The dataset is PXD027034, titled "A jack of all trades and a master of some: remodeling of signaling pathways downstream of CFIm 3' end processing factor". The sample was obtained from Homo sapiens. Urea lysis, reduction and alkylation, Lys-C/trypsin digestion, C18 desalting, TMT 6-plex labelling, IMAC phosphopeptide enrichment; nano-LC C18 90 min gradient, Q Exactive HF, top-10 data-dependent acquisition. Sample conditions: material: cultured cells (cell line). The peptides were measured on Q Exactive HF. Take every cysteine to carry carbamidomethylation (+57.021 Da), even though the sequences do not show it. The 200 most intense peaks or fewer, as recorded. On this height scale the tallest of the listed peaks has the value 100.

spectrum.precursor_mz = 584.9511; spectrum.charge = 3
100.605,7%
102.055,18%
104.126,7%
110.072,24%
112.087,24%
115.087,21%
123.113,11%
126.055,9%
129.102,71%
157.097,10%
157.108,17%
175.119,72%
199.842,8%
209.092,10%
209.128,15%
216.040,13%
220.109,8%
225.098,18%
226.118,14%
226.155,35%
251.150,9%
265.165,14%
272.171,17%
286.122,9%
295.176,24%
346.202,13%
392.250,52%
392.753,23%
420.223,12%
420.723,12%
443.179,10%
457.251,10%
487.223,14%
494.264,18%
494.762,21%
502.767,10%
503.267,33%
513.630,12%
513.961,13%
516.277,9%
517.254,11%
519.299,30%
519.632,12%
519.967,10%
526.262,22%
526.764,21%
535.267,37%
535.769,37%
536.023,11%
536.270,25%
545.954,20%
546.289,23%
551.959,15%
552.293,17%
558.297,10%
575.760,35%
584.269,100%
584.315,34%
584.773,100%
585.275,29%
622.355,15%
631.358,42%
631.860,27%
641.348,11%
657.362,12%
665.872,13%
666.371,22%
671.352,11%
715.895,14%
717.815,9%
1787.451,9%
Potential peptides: not identified
Neutral mass: 1751.831 Da